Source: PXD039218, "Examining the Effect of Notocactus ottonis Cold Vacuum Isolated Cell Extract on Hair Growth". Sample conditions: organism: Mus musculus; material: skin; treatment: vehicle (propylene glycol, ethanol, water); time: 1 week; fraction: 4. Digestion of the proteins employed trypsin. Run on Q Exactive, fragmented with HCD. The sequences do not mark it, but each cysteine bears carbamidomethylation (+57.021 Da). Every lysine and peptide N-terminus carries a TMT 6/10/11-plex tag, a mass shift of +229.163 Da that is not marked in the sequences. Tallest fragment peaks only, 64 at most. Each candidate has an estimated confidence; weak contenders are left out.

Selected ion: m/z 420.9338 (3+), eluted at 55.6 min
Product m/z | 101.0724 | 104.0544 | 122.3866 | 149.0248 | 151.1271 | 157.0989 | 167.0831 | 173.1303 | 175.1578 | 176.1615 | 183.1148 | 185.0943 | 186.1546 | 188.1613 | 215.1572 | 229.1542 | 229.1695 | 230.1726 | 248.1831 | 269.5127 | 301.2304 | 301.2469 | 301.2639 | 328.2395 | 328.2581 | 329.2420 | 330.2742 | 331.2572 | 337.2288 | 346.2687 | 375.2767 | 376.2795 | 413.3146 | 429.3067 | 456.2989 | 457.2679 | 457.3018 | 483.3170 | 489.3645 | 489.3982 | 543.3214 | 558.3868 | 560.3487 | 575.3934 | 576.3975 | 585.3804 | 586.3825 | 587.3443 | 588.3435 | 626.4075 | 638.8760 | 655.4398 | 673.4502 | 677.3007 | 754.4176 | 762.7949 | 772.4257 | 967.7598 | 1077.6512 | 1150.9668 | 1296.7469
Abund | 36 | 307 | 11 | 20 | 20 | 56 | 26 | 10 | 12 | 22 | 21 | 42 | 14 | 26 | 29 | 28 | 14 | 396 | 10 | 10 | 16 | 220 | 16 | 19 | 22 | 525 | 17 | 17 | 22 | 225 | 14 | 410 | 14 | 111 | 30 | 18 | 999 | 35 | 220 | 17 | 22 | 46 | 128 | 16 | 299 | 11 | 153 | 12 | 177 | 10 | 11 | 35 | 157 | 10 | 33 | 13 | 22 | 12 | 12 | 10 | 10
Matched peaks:
m/z 457.30: b2+
m/z 329.24: b1+
m/z 376.28: y1+
m/z 230.17: tag ion
m/z 104.05: imm(M)
m/z 576.40: y3+
m/z 489.36: y2+
m/z 301.25: a1+
m/z 588.34: b3+
m/z 673.45: y4+
m/z 560.35: a3+
m/z 429.31: a2+
m/z 157.10: int PS-CO
m/z 558.39: y3-H2O+
m/z 185.09: int PS
m/z 101.07: imm(Q)
m/z 655.44: y4-H2O+
m/z 754.42: b5-H2O+
m/z 167.08: int PS-H2O
m/z 337.23: y4++
m/z 772.43: b5+
Candidates:
1) VQMPSLK (99%)
Mods: only the fixed ones
Molecular formula: C51[13C]8H103N11[15N]2O14S
Calculated monoisotopic mass: 1259.7677 Da
Mass error: +9.4 ppm
Bonds covered: 6 of 6
Protein match: AHNAK nucleoprotein 2 (Ahnak2, A0A7N9VR94)
Precursor neutral mass: 1259.780 Da